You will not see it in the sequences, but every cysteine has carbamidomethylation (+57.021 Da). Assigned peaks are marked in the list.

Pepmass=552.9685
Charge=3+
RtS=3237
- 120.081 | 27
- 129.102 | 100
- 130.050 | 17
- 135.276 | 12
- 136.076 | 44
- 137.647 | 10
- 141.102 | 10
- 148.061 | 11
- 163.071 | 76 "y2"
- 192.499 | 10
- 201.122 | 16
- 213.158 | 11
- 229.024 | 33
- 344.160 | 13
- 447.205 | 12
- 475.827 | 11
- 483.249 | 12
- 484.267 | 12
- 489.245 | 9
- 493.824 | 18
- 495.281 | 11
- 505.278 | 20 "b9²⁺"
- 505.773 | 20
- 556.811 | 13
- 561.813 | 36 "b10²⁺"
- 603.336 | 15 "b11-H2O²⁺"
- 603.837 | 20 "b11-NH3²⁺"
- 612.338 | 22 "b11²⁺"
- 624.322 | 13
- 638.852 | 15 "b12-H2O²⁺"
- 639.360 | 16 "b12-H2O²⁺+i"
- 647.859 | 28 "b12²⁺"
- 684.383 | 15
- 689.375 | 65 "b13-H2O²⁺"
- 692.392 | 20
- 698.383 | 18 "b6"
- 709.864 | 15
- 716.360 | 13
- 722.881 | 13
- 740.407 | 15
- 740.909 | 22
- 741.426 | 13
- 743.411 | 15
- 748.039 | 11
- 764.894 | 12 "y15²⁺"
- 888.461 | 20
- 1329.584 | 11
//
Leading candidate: KLQDRGPDVLTATVSG
Conf.: highly likely
PTMs: none
Monoisotopic mass: 1655.8842 Da
Mass error: -0.3 ppm
Share of listed intensity explained: 35%
Backbone bonds with an ion: 7 of 15
Observed mass: 1655.884 Da

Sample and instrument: The sample derives from Homo sapiens. The sample: material: frontal cortex; clinical group: Alzheimer's disease. The proteins had been digested by Lys-N. Spectra from Orbitrap Eclipse, fragmentation method HCD.